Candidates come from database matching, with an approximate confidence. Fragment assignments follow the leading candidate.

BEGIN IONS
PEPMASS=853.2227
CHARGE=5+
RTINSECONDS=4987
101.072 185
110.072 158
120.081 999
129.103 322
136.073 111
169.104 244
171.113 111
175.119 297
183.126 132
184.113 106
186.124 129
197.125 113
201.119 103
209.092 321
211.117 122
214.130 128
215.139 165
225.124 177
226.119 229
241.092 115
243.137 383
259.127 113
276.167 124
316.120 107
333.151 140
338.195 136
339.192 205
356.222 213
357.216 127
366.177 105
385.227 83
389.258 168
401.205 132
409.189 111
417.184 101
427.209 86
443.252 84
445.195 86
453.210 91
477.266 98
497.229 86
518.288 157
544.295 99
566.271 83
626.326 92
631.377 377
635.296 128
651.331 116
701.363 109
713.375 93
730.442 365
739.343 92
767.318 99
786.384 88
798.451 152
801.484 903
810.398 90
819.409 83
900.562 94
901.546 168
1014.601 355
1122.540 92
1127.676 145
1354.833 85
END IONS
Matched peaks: 175.119 y1; 276.167 y2; 389.258 y3; 518.288 y4; 631.377 y5; 730.442 y6; 801.484 y7; 900.562 y8; 1014.601 y9; 1127.676 y10; 701.363 b7; 186.124 y3-H2O 2+; 357.216 y6-NH3 2+; 226.119 b2-NH3; 171.113 internal VA; 215.139 internal IT; 366.177 internal DIH; 409.189 internal GFFG; 453.210 internal SDIH; 101.072 imm(Q); 110.072 imm(H); 120.081 imm(F); 136.073 imm(Y)
Peptide: NKINSGSMGYSDIHLSHSGQQVEEGFFGQLNVAVIEITR
Chance of being right: 90%
Next best: n/a
PTMs: none; Formula: C185H289N53O61S; Calculated mass: 4261.0862 Da; Precursor error: -2.1 ppm; Bond coverage: 11 of 38; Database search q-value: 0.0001; Protein: Acetyl-CoA hydrolase (Cgl2569, Q8NMK4); Position in protein: 111-149; Precursor neutral mass: 4261.077 Da; Stretches of unproven order: N1-S7, M8-Q29

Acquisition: The biological source of the sample is Corynebacterium glutamicum ATCC 13032. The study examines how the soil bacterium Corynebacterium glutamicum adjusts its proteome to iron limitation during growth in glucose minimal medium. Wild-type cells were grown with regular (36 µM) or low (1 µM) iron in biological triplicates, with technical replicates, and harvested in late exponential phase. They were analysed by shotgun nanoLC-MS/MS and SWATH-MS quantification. Sample details: strain: ATCC 13032; genotype: wild type; material: cells; medium: glucose minimal medium; time: late exponential phase; treatment: regular iron; dose: 36 µM iron. Protease used: trypsin. Mass spectrometer used: TripleTOF 6600.